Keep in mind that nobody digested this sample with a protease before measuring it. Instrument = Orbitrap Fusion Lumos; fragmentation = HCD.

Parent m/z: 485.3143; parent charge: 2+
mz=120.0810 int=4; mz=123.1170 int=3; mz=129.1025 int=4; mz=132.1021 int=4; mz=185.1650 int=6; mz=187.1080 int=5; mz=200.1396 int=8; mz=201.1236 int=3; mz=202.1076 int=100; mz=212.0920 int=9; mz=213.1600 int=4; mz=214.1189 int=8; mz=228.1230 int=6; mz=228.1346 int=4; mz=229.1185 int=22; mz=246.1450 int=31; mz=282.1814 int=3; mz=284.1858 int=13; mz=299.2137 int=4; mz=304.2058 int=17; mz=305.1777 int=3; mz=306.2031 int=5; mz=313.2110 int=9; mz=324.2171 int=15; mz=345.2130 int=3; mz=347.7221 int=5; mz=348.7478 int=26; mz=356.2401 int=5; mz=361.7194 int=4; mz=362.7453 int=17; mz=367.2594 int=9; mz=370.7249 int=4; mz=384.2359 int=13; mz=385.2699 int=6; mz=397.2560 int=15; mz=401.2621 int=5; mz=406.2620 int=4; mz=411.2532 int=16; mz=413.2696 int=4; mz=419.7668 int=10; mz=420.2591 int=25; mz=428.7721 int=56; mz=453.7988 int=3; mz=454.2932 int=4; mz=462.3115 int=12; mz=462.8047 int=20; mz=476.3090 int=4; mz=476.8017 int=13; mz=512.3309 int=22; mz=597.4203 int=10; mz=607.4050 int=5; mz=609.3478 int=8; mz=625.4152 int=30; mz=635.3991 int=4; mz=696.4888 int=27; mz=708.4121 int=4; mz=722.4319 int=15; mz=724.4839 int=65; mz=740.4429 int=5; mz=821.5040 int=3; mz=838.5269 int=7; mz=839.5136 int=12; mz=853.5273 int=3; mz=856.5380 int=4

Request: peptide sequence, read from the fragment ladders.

Precursor neutral mass is 968.614 Da (m/z 485.3143, charge state 2+).

y-ion series, C-terminus onward, starting at 19.018 (water plus a proton):
y1 132.1021: +113.0843 = L/I
y2 246.1450: +114.0429 = N
y3 345.2130: +99.0680 = V
The whole peptide (MH+) lies 624.41 above the last y ion, matching a stretch that the mass alone does not identify

Reading the b ions from the N-terminus, with a proton (1.007) as the start:
b? 384.2359: +383.2286 = a stretch that the mass alone does not identify
b? 512.3309: +128.0950 = K
b? 625.4152: +113.0843 = L/I
b? 724.4839: +99.0687 = V
b? 838.5269: +114.0430 = N
Going from the last b ion to the whole peptide (MH+ minus water): 113.08 = L/I

That gives [gap 383.2286]KLVNL; these steps do not settle the rest. L stands for leucine or isoleucine, which have the same mass.

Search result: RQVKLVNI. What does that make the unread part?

RQV accounts for the 383.2286 gap (calc. 383.228).
Its calculated mass is 968.613 Da, and the precursor gives 968.614.

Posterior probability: 0.99
Marked peaks: 132.1021 is y1, 246.1450 is y2, 345.2130 is y3, 384.2359 is b3, 512.3309 is b4, 625.4152 is b5, 313.2110 is b5++, 724.4839 is b6, 362.7453 is b6++, 838.5269 is b7, 419.7668 is b7++, 228.1346 is y2-H2O, 229.1185 is y2-NH3, 607.4050 is b5-H2O, 304.2058 is b5-H2O++, 821.5040 is b7-NH3, 411.2532 is b7-NH3++, 356.2401 is a3, 597.4203 is a5, 696.4888 is a6, 476.3090 is precursor-H2O++, 476.8017 is precursor-NH3++